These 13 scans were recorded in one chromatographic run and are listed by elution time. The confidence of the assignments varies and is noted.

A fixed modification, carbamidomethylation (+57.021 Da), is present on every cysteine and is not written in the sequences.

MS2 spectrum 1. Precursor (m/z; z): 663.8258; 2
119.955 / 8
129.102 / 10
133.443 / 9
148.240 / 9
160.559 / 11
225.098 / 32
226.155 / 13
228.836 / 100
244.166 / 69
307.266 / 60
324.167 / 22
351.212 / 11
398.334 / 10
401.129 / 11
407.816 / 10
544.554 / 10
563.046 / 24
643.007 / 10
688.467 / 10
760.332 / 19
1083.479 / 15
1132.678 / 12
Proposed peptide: SHVHLSSGYDPK
Confidence: 90%
Elemental formula: C58H87N17O19
Calculated monoisotopic mass: 1325.6364 Da
Explained peaks: y1-18 at 129.102; b2 at 225.098; y2-18 at 226.155; y2 at 244.166; b3 at 324.167; b10 at 1083.479

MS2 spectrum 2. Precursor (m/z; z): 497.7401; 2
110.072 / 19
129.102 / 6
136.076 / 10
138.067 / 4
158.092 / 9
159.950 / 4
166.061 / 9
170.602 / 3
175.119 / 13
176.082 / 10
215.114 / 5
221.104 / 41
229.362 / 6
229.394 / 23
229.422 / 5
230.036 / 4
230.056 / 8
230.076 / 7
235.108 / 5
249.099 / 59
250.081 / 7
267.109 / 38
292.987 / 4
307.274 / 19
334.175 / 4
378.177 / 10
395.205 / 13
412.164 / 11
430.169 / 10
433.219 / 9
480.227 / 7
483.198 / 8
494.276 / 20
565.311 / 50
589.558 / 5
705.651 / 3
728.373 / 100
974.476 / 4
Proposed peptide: EHYAVYGR
Confidence: 99%
Elemental formula: C45H63N13O13
Calculated monoisotopic mass: 993.4668 Da
Explained peaks: imm H at 110.072; imm Y at 136.076; y1-17 at 158.092; y1 at 175.119; y2-17 at 215.114; internal YA at 235.108; b2-18 at 249.099; b2 at 267.109; internal YAV at 334.175; y3-17 at 378.177; y3 at 395.205; b3-18 at 412.164; b3 at 430.169; y7^2 at 433.219; b4-18 at 483.198; y4 at 494.276; y5 at 565.311; y6 at 728.373

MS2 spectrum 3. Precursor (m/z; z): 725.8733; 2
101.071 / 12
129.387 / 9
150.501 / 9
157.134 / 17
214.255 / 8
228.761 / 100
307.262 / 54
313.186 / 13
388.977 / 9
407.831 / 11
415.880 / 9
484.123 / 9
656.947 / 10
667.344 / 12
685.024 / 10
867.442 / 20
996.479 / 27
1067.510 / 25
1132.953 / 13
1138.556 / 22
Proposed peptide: ALQAAEAEVAAHNR
Confidence: 90%
Elemental formula: C60H99N21O21
Calculated monoisotopic mass: 1449.7324 Da
Explained peaks: imm Q at 101.071; a2 at 157.134; b3 at 313.186; y8 at 867.442; y9 at 996.479; y10 at 1067.510; y11 at 1138.556

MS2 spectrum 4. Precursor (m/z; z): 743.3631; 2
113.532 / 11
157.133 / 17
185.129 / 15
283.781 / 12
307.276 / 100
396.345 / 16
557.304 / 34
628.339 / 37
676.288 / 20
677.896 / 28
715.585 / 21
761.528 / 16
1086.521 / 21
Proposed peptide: ALSQDDLDAPSPTR
Confidence: 90%
Elemental formula: C61H100N18O25
Calculated monoisotopic mass: 1484.7107 Da
Explained peaks: a2 at 157.133; b2 at 185.129; y5 at 557.304; y6 at 628.339; y10 at 1086.521

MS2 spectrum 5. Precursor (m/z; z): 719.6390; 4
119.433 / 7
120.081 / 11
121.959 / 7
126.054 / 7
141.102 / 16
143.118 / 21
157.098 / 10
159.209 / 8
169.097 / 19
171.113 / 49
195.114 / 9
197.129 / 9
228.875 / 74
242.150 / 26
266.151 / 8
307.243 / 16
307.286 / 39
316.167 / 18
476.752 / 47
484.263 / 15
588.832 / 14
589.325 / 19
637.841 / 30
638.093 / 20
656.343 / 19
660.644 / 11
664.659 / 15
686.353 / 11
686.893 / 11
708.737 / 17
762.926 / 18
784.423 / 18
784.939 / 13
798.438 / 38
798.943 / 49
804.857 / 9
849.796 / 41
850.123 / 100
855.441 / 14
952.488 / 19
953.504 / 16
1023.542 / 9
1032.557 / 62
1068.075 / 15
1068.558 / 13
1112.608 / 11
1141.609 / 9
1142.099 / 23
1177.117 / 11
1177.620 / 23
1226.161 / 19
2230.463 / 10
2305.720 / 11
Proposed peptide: VAASPAAFAPSAPRPLPPPGAPAQGTHSVR
Confidence: 90%
Elemental formula: C129H203N39O36
Calculated monoisotopic mass: 2874.5253 Da
Explained peaks: imm F at 120.081; a2 at 143.118; b2 at 171.113; b3 at 242.150; internal FAP at 316.167; y9^2 at 476.752; y13^2 at 637.841; y6 at 656.343; y14^2 at 686.353; y26^3 at 849.796; y26^3+i at 850.123; y8 at 855.441; y9 at 952.488; b21-18^2 at 953.504; y10 at 1023.542; y12 at 1177.620

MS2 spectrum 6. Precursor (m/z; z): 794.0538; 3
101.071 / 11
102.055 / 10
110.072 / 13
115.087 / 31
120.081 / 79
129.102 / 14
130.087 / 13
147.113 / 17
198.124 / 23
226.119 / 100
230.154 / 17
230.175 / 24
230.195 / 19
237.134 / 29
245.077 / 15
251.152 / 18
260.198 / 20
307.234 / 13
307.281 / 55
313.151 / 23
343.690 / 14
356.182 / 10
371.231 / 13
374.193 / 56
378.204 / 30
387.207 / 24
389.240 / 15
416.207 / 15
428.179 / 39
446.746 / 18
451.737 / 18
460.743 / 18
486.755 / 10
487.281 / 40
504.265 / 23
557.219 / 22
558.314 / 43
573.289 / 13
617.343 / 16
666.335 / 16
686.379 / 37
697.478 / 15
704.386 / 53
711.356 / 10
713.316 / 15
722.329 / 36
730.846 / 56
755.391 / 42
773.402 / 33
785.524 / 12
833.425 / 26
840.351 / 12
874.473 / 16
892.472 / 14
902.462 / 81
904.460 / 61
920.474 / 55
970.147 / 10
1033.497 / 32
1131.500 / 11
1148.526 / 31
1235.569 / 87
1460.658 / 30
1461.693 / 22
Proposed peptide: VHHIAQSFPQSDEAESLDELK
Confidence: 99%
Elemental formula: C103H158N28O37
Calculated monoisotopic mass: 2379.1343 Da
Explained peaks: imm Q at 101.071; imm E at 102.055; imm H at 110.072; imm F at 120.081; y1-18 at 129.102; y1-17 at 130.087; y1 at 147.113; internal PQ-28 at 198.124; internal PQ at 226.119; b2 at 237.134; internal DE at 245.077; internal HI at 251.152; y2 at 260.198; internal PQS at 313.151; b6^2 at 343.690; b3-18 at 356.182; y3-18 at 371.231; b3 at 374.193; b7-18^2 at 378.204; b7^2 at 387.207; y3 at 389.240; internal PQSD at 428.179; b8-18^2 at 451.737; b8^2 at 460.743; b4 at 487.281; y4 at 504.265; internal PQSDE at 557.219; b5 at 558.314; b10^2 at 573.289; y5 at 617.343; b6 at 686.379; y6 at 704.386; y13-17^2 at 722.329; y13^2 at 730.846; b7-18 at 755.391; b7 at 773.402; y7 at 833.425; a8 at 892.472; b8-18 at 902.462; y8 at 904.460; b8 at 920.474; y9 at 1033.497; y10-17 at 1131.500; y10 at 1148.526; y11 at 1235.569; y13 at 1460.658

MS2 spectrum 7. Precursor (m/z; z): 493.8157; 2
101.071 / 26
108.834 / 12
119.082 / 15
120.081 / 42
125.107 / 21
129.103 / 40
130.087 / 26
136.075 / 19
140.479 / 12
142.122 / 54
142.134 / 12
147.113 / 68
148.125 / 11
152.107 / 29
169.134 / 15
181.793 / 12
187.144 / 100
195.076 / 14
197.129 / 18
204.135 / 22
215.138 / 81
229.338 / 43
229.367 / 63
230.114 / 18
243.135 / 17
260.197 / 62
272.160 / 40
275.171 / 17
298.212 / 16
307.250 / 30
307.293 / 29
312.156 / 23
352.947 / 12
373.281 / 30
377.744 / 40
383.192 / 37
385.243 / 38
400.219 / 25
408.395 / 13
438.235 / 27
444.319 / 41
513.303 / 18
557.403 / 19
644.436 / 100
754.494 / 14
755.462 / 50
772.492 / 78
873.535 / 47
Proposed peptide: LTQSLAILK
Confidence: 99%
Elemental formula: C45H83N11O13
Calculated monoisotopic mass: 985.6172 Da
Explained peaks: imm Q at 101.071; y1-18 at 129.103; y1-17 at 130.087; y1 at 147.113; a2 at 187.144; b2-18 at 197.129; b2 at 215.138; internal TQ at 230.114; y2 at 260.197; internal SLA at 272.160; internal LAI at 298.212; y3 at 373.281; y7-18^2 at 377.744; internal SLAI at 385.243; internal QSLA at 400.219; y4 at 444.319; y5 at 557.403; y6 at 644.436; y7-17 at 755.462; y7 at 772.492; y8 at 873.535

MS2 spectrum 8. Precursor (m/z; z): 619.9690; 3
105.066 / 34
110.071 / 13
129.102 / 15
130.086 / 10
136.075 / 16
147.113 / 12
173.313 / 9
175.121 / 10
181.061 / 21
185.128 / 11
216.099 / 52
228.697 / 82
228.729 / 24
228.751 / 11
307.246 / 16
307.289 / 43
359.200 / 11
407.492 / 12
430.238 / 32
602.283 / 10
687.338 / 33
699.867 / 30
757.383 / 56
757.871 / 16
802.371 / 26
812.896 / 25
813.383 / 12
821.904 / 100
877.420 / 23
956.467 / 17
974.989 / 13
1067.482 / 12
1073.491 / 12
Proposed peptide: SQEDVDRLIDQEAPSR
Confidence: 99%
Elemental formula: C75H124N24O31
Calculated monoisotopic mass: 1856.8864 Da
Explained peaks: y1 at 175.121; b2 at 216.099; y3 at 359.200; y4 at 430.238; y6 at 687.338; y12^2 at 699.867; y13^2 at 757.383; y7 at 802.371; y14-18^2 at 812.896; y14-17^2 at 813.383; y14^2 at 821.904; y15-17^2 at 877.420

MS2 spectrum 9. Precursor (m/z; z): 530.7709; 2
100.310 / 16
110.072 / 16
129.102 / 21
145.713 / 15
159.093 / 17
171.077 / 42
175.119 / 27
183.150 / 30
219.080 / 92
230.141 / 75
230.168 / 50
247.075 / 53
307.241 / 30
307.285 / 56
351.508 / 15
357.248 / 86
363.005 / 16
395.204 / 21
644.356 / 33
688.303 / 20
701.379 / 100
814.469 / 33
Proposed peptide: DMIGATDPLK
Confidence: 90%
Elemental formula: C45H77N11O16S
Calculated monoisotopic mass: 1059.5270 Da
Explained peaks: y1-18 at 129.102; a2 at 219.080; b2 at 247.075; y3 at 357.248; y6 at 644.356; y7 at 701.379; y8 at 814.469

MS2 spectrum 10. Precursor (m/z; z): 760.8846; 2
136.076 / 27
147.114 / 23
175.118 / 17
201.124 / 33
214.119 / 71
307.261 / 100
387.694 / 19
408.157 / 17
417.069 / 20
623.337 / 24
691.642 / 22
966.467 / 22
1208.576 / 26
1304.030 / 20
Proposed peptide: GGVVNQDDLYEALK
Confidence: 90%
Elemental formula: C66H105N17O24
Calculated monoisotopic mass: 1519.7518 Da
Explained peaks: imm Y at 136.076; y1 at 147.114; b3 at 214.119; y5 at 623.337; y8 at 966.467; y10 at 1208.576

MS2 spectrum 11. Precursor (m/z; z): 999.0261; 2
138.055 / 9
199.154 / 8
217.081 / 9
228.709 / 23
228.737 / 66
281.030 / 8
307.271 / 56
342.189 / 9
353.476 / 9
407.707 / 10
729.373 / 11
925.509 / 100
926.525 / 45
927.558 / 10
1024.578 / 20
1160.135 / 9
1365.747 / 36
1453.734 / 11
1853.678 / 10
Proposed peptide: VTDTQSPIMVPVGPETLGR
Confidence: 60%
Explained peaks: y9 at 925.509; y10 at 1024.578; y13 at 1365.747

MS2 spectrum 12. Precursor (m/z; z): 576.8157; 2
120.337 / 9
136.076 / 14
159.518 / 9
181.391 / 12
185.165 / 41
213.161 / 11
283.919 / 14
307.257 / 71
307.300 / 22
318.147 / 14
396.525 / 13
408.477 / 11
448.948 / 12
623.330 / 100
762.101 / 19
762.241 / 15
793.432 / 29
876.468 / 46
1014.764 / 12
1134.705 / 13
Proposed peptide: LVM[Oxidation]GIPFFGR
Confidence: 90%
Elemental formula: C55H85N13O12S
Calculated monoisotopic mass: 1151.6161 Da
Explained peaks: a2 at 185.165; b2 at 213.161; internal M[Oxidation]GI at 318.147; y5 at 623.330; y7 at 793.432; y8-64 at 876.468

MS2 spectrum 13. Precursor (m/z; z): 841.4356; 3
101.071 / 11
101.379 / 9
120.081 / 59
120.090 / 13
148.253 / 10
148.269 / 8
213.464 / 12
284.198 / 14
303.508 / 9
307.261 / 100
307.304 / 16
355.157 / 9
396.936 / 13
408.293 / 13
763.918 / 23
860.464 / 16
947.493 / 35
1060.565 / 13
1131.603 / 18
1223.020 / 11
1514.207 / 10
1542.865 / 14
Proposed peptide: GGFSSTQDTVLGLQALSAFATHVSK
Confidence: 60%
Explained peaks: imm Q at 101.071; imm F at 120.081; internal LGL at 284.198; y8 at 860.464; y9 at 947.493; y10 at 1060.565; y11 at 1131.603; y15 at 1542.865

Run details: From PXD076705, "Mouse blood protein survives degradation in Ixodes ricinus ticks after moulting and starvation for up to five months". Sample organism: Ixodes ricinus. The study asks whether mouse blood proteins taken up by Ixodes ricinus larvae persist through moulting into nymphs and during later starvation, which is relevant to alpha-Gal sensitisation by ticks. Larvae were fed on mice and moulted into nymphs, and pooled nymphs were analysed at 0, 10 and 20 weeks of starvation. Unfed larvae served as the negative control. The sample: material: whole tick protein extract (pooled ticks). Protease used: trypsin. The peptide ions were fragmented by HCD; the mass spectrometer was Q Exactive HF.